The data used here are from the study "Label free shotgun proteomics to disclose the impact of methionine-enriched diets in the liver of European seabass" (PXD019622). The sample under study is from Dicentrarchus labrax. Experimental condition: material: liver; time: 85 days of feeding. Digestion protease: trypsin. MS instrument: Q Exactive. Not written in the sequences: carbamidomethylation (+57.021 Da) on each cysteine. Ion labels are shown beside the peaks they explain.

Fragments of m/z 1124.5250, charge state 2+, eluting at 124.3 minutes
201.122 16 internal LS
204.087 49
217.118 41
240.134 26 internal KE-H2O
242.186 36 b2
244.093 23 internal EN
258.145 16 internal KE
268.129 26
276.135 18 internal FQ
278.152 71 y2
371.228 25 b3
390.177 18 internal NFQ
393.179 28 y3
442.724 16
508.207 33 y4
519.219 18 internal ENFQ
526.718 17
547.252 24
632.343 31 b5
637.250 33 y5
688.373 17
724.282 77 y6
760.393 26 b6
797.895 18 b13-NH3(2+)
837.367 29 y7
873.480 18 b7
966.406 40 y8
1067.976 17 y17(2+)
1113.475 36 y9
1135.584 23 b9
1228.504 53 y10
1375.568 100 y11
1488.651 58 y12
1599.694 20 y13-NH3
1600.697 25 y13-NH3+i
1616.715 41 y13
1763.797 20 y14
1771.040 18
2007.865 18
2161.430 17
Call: IKENFQLFDFELSEDDMK
Chance of being right: 0.99
Calculated monoisotopic mass: 2247.0406 Da
Error: -2.3 ppm
Bonds covered: 16 of 17
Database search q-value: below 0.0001
From protein: aldose reductase (LOC127359132, A0A8C4I0I2)
Residues the ladder does not order: M17-K18